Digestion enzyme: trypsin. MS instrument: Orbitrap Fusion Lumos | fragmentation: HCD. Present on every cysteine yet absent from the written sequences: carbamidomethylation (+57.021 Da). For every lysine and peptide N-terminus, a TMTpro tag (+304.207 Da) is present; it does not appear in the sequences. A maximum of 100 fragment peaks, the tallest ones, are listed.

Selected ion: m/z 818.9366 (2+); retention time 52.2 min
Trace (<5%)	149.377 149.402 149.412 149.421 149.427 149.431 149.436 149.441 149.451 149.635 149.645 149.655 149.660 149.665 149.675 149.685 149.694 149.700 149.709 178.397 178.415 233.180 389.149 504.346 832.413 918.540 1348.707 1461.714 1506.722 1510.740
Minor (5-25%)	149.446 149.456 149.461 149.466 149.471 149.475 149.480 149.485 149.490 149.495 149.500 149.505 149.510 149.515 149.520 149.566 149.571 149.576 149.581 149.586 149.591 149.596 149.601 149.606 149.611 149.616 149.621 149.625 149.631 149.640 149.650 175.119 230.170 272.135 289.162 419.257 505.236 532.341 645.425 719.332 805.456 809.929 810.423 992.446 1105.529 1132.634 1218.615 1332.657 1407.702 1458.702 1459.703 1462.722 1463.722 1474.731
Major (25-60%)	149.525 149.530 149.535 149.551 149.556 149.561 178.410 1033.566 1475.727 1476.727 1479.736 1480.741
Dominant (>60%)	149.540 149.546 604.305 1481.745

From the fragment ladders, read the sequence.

The 2+ precursor ion, m/z 818.9366, has neutral mass 1635.859 Da.

y series, read from the C-terminus, starting from water plus a proton (19.018):
y1 175.119: +156.101 = R
y2 289.162: +114.043 = N
y4 505.236: +216.074 = possibly D + T, or E + S (order not shown)
y5 604.305: +99.069 = V
y6 719.332: +115.027 = D
y7 832.413: +113.081 = L/I
y8 992.446: +160.033 = C(+57.02)
y9 1105.529: +113.083 = L/I
y10 1218.615: +113.086 = L/I
Remainder from the last y ion to MH+: 418.25 = N with the terminal +304.21

b series, read from the N-terminus, beginning at a proton (1.007):
b1 419.257: +418.250 = N with the terminal +304.21
b2 532.341: +113.084 = L/I
b3 645.425: +113.084 = L/I
b4 805.456: +160.031 = C(+57.02)
b5 918.540: +113.084 = L/I
b6 1033.566: +115.026 = D
b7 1132.634: +99.068 = V
b9 1348.707: +216.073 = possibly D + T, or E + S (order not shown)
What remains between the final b ion and the whole peptide (MH+, less water)? 270.15 = possibly N + R (order not shown)

These singly charged ions give only part of the sequence: NLLCLDV{216.073}NR. Read L as L or I.

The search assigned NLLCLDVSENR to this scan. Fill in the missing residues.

216.073 = SE (calculated 216.075)
The whole peptide comes to 1635.857 Da, against 1635.859 measured.

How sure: confident
Labelled peaks: 175.12 y1, 289.16 y2, 505.24 y4, 604.31 y5, 719.33 y6, 832.41 y7, 992.45 y8, 1105.53 y9, 1218.62 y10, 419.26 b1, 532.34 b2, 645.43 b3, 805.46 b4, 918.54 b5, 1033.57 b6, 1132.63 b7, 1348.71 b9, 272.14 y2-NH3, 504.35 a2, 809.93 precursor-H2O(2+), 810.42 precursor-NH3(2+)